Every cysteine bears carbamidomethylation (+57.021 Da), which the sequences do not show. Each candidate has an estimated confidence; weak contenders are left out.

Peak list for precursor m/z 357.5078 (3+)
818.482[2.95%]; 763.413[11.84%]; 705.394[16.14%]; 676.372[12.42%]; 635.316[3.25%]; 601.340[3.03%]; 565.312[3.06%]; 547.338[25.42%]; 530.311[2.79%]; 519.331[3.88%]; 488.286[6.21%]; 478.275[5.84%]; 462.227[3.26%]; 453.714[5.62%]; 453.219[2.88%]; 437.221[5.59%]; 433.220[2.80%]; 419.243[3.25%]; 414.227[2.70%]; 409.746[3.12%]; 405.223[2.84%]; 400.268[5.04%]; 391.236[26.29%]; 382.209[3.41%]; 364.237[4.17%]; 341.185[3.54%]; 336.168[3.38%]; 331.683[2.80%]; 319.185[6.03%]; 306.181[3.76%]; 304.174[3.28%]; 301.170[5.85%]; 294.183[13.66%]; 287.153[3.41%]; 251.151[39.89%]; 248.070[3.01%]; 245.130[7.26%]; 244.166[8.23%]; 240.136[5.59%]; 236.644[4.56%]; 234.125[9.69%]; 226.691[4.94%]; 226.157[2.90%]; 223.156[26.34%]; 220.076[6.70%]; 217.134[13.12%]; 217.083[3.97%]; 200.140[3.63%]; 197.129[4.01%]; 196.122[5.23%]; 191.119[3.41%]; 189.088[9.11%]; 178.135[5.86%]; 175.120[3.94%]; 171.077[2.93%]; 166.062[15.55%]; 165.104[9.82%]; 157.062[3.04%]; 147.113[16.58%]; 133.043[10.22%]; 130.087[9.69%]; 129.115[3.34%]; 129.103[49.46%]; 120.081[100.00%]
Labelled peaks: 175.120 is y_1 +R, 676.372 is y_6, 763.413 is y_7 +S, 382.209 is y_7^2, 462.227 is y_8^2 +C, 453.219 is y_8-H2O^2, 453.714 is y_8-NH3^2, 120.081 is imm(F), 129.115 is imm(R), 133.043 is imm(C(cam))
Top hit: FCSLPGSFR
Estimated confidence: probable, 85%
Could also be: none in contention
Modified residues: only the fixed ones
Formula: C48H71N13O13S
Calculated mass: 1069.5015 Da
Mass error: +0.1 ppm
Intensity explained: 26%
Backbone bonds with an ion: 4 of 8
Precursor neutral mass: 1069.502 Da
Stretches of unproven order: L4-F8

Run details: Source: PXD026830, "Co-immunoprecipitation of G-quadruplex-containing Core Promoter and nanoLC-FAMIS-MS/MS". The sample is from Homo sapiens. Conditions of this sample: strain: HEK293T; material: nuclear extract; extract: pull-down with biotinylated G4-containing core promoter DNA; treatment: vehicle (DMSO). enzyme=trypsin. Fragmentation: HCD; instrument: Orbitrap Exploris 480.